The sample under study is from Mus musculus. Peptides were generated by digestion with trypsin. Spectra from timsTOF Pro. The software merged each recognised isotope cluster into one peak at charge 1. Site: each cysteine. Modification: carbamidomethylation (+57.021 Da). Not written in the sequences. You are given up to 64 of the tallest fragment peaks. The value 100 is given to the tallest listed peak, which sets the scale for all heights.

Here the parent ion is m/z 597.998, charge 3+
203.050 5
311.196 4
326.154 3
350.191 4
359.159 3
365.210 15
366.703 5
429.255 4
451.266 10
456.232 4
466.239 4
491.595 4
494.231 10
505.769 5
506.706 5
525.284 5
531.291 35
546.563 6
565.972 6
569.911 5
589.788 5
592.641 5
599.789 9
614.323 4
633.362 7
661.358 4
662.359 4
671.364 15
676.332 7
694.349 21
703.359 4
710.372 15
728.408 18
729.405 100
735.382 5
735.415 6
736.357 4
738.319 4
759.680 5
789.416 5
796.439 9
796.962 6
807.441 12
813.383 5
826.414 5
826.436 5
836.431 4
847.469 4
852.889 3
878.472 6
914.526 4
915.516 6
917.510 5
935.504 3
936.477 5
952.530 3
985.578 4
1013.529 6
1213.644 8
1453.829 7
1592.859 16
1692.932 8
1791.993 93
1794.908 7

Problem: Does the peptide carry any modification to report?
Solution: No, there is none to report.

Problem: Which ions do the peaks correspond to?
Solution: y_6 = 729.405, y_6^2+ = 365.210, y_7^2+ +K = 429.255, y_8 +G = 914.526, y_9 +A = 985.578, y_12^2+ +QDI = 671.364, y_14^2+ +HI = 796.439, y_15 +T = 1692.932, b_4 = 451.266, b_6 +QD = 694.349, b_7 +I = 807.441, b_8 +A = 878.472, b_9 +G = 935.504, b_13^2+ = 710.372, y_12-H2O^2+ = 662.359, b_6-H2O = 676.332, b_7-H2O = 789.416, precursor = 1791.993

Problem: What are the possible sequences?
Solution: VTHIQDIAGKPVCVVR
Confidence: 99%

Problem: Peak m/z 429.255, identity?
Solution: For m/z 429.255, the assignment is y_7^2+: the last 7 residues (KPVCVVR), charge 2+.

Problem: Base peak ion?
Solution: Ion y_6 is the peak at m/z 729.405: the last 6 residues (PVCVVR), charge 1+.

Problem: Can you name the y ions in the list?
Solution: y6, y7, y8, y9, y12, y14 and y15.

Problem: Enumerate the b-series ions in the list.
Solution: b4, b6, b7, b8, b9 and b13.